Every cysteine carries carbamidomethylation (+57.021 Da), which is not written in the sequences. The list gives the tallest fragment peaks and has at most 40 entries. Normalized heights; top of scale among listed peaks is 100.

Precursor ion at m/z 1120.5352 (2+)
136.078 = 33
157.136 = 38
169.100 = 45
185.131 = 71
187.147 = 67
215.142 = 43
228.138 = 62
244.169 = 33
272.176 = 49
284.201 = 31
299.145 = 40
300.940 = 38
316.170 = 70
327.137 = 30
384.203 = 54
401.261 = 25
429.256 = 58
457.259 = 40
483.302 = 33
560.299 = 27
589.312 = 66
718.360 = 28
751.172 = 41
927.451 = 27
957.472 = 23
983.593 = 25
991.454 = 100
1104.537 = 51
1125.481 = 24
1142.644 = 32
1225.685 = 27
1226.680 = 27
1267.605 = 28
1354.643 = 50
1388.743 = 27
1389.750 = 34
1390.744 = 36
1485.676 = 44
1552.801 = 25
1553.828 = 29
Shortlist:
1. YYPAFLMSYLGTDEPM(ox)TPK | high
Mods: oxidation on M16 | Theoretical neutral mass: 2239.0217 Da | Precursor mass error: +15.2 ppm | Intensity explained: 43% | Bond coverage: 9 of 18 | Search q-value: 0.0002
Interpreted peaks: y2 +PK = 244.169, y5 +PM(ox)T = 589.312, y6 +E = 718.360, y9 +GTD = 991.454, y10 +L = 1104.537, y11 +Y = 1267.605, y12 +S = 1354.643, y13 +M = 1485.676, y17^2 = 957.472, b2 +YY = 327.137, y9-64 = 927.451, a2 = 299.145, int PAF = 316.170, int PAFL = 429.256, int PAFLM = 560.299, immonium Y = 136.078

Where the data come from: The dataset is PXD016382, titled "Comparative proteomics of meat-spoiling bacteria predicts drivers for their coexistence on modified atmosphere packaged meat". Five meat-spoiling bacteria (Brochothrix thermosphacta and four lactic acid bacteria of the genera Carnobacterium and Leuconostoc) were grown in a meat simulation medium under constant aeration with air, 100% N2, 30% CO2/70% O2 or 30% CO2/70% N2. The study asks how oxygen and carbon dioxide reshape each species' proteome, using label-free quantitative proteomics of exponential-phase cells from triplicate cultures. Conditions of this sample: material: bacterial cells; medium: meat simulation medium; time: exponential growth phase. The digest was prepared with trypsin. MS/MS on Q Exactive HF-X, fragmentation by HCD.